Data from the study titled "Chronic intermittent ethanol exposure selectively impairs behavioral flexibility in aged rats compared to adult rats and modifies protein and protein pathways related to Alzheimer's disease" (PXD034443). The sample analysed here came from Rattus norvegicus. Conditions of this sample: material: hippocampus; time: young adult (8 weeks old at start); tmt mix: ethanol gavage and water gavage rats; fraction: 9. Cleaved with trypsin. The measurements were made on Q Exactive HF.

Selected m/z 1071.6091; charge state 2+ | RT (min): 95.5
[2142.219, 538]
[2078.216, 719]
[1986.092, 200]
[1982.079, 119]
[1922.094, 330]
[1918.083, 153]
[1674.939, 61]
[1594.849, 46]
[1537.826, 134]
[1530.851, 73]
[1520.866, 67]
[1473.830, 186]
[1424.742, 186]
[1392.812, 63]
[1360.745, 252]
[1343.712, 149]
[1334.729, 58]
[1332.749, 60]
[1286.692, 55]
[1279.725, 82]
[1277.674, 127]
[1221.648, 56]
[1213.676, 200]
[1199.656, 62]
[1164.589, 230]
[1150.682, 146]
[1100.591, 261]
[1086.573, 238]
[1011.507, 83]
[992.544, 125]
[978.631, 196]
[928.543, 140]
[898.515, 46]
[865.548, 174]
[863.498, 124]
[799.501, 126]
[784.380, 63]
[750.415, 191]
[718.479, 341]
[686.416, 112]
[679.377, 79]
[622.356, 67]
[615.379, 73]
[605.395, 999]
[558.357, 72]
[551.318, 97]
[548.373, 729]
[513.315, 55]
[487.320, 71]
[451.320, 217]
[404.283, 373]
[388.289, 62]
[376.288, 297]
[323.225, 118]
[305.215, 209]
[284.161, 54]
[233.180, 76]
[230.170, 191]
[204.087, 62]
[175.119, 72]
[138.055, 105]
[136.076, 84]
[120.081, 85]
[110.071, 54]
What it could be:
  [TMTpro]-VM[Oxidation]AGALEGDLFIGPK[TMTpro] - about even, 60%
  [TMTpro]-VM[Oxidation]AGALEGDIFIGPK[TMTpro] - about even, 40%
Precursor neutral mass: 2141.204 Da
Labelled peaks (best match): F immonium = 120.081, whole tag = 305.215, a_1 = 376.288, b_1 = 404.283, y_1 = 451.320, b_2-CH4SO = 487.320, y_2 = 548.373, b_2 = 551.318, b_3-CH4SO = 558.357, y_3 = 605.395, b_4-CH4SO = 615.379, b_3 = 622.356, b_4 = 679.377, b_5-CH4SO = 686.416, y_4 = 718.479, b_5 = 750.415, b_6-CH4SO = 799.501, b_6 = 863.498, y_5 = 865.548, b_7-CH4SO = 928.543, y_6 = 978.631, b_7 = 992.544, b_9-CH4SO = 1100.591, y_8 = 1150.682, b_9 = 1164.589, b_10-CH4SO = 1213.676, b_10 = 1277.674, y_9 = 1279.725, b_11-CH4SO = 1360.745, y_10 = 1392.812, b_11 = 1424.742, b_12-CH4SO = 1473.830, y_12 = 1520.866, b_13-CH4SO = 1530.851, b_12 = 1537.826, b_13 = 1594.849, y_14-CH4SO = 1674.939, p = 2142.219